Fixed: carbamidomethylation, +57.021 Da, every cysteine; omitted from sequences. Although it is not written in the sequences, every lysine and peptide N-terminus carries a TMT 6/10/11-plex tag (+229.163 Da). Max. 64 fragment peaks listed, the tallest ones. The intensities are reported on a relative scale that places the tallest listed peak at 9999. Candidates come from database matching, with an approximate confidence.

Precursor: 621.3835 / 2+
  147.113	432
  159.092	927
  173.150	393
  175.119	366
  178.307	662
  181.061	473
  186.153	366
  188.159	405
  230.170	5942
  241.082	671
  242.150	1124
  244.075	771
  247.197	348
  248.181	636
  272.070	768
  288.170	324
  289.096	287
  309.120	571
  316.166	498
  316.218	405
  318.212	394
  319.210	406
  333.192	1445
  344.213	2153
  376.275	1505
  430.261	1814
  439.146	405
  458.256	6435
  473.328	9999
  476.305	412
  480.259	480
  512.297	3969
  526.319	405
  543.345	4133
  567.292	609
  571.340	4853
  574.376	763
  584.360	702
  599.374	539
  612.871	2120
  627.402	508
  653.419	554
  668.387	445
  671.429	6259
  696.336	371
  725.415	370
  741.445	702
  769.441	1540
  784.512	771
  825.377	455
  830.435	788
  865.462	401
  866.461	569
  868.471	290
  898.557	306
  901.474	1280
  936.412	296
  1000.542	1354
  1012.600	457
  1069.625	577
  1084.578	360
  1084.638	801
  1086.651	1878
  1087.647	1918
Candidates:
* NNLPTPK | 99%
Formula: C50[13C]8H98N12[15N]2O15; Precursor mass error: -1.7 ppm; Matched intensity: 61%; Backbone bonds with an ion: 6 of 6; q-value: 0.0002; Taxon: Mus musculus; Precursor neutral mass: 1240.752 Da; Peptide ends: one end was not made by the enzyme
Labelled peaks: 376.275 -> y1; 473.328 -> y2; 574.376 -> y3; 671.429 -> y4; 784.512 -> y5; 898.557 -> y6; 344.213 -> b1; 458.256 -> b2; 571.340 -> b3; 668.387 -> b4; 769.441 -> b5; 653.419 -> y4-H2O; 316.218 -> a1; 430.261 -> a2; 543.345 -> a3; 741.445 -> a5; 612.871 -> prec-NH3 2+; 230.170 -> cleaved tag

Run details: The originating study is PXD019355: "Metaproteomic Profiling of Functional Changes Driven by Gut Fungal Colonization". Derived from Mus musculus. Recorded for this sample: material: jejunal tissue. Cleaved with trypsin. Spectra were acquired by HCD fragmentation; the instrument was Orbitrap Fusion Lumos.